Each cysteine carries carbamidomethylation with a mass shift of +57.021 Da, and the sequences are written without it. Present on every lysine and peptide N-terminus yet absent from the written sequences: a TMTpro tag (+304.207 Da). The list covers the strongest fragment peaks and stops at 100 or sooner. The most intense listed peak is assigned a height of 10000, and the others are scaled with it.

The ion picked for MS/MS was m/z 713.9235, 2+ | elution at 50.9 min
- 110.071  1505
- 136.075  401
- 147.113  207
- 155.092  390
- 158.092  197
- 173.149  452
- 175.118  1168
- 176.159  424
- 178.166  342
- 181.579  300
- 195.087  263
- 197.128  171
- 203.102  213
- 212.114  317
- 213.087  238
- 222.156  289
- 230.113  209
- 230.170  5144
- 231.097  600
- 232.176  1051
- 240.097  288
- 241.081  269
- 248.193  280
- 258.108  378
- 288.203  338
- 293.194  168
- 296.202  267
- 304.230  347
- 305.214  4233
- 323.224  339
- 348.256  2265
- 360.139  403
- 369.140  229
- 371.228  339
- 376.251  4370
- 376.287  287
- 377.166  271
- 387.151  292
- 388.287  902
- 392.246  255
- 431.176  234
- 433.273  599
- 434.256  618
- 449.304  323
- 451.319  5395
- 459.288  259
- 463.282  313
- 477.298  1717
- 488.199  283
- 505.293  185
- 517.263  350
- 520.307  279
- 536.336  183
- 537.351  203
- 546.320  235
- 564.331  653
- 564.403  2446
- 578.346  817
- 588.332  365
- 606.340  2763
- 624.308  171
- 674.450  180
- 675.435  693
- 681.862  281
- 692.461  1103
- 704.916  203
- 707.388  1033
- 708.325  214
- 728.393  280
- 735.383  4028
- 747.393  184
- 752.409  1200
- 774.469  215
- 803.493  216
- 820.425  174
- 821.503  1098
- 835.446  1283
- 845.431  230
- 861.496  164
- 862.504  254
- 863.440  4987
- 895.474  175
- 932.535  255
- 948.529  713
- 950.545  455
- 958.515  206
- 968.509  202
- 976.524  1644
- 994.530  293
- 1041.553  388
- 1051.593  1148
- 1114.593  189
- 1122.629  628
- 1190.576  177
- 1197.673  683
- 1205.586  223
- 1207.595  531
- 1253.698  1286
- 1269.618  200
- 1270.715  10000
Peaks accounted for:
451.32: y1
564.40: y2
692.46: y3
821.50: y4
950.55: y5
1051.59: y6
376.25: b1
477.30: b2
606.34: b3
735.38: b4
863.44: b5
976.52: b6
674.45: y3-H2O
675.44: y3-NH3
803.49: y4-H2O
932.54: y5-H2O
459.29: b2-H2O
588.33: b3-H2O
845.43: b5-H2O
958.52: b6-H2O
348.26: a1
449.30: a2
578.35: a3
707.39: a4
835.45: a5
948.53: a6
704.92: prec-H2O^2
203.10: internal-TE-CO
213.09: internal-TE-H2O
230.11: internal-EQ-CO
231.10: internal-TE
240.10: internal-EQ-H2O
258.11: internal-EQ
360.14: internal-TEE
369.14: internal-EEQ-H2O
387.15: internal-EEQ
488.20: internal-TEEQ
305.21: whole tag
Top candidate: ATEEQLK - 99%
Calculated mass: 1425.8324 Da
Precursor error: +0.0 ppm
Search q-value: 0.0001
Residues the ladder does not order: none

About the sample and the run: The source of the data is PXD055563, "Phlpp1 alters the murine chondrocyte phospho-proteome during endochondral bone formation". Species: Mus musculus. The digest was prepared with trypsin. The mass spectrometer used for acquisition was Orbitrap Fusion Lumos.